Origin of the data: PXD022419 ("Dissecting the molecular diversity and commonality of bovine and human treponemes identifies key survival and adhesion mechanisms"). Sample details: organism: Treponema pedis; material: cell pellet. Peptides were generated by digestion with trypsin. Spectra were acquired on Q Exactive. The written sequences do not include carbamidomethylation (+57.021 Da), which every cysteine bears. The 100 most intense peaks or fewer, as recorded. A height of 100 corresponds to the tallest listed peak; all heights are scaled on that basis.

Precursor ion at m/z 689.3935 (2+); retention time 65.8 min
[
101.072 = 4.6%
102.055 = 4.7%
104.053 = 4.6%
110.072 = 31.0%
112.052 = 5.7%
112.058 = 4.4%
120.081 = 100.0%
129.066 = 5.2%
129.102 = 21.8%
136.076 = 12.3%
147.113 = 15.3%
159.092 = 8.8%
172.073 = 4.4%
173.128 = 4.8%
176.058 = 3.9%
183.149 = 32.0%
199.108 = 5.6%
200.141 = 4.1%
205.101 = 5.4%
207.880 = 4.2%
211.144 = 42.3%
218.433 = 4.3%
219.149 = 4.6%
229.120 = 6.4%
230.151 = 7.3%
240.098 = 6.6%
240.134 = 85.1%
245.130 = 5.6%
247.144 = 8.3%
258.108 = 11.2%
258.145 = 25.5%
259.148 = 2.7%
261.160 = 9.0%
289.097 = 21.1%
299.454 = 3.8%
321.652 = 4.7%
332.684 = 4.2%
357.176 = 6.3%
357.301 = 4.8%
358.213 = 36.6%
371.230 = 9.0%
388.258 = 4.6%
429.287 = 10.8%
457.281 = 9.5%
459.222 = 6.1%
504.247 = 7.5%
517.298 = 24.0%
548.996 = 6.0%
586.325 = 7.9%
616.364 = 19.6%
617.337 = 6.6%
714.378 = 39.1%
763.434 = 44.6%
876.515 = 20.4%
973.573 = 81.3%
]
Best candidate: GSIFPLFVEQIK
Assignment confidence: 0.99
Mods: none; Monoisotopic mass: 1376.7704 Da; Intensity explained: 80%; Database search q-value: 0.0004; Protein match: Capsular polysaccharide biosynthesis protein (TPE_2560, S5ZQU2); Position in protein: 330-341; Neutral mass: 1376.772 Da; Stretches of unproven order: G1-I3, Q10-I11
Ion assignments: 120.081 -> F immonium, 240.134 -> b3-18, 973.573 -> y8, 763.434 -> y6, 211.144 -> int(PL), 714.378 -> int(PLFVEQ), 358.213 -> int(IFP), 183.149 -> int(PL-28), 258.145 -> b3, 517.298 -> y4, 129.102 -> y1-18, 876.515 -> y7, 616.364 -> y5, 147.113 -> y1, 258.108 -> int(EQ), 457.281 -> int(PLFV), 371.230 -> y3-17, 261.160 -> int(IF), 247.144 -> int(FV), 586.325 -> int(PLFVE), 504.247 -> int(FVEQ), 230.151 -> a3, 240.098 -> int(EQ-18), 229.120 -> int(VE), 357.176 -> int(VEQ), 245.130 -> int(FP), 102.055 -> E immonium, 219.149 -> int(FV-28), 101.072 -> Q immonium, 388.258 -> y3, 259.148 -> b3 M+1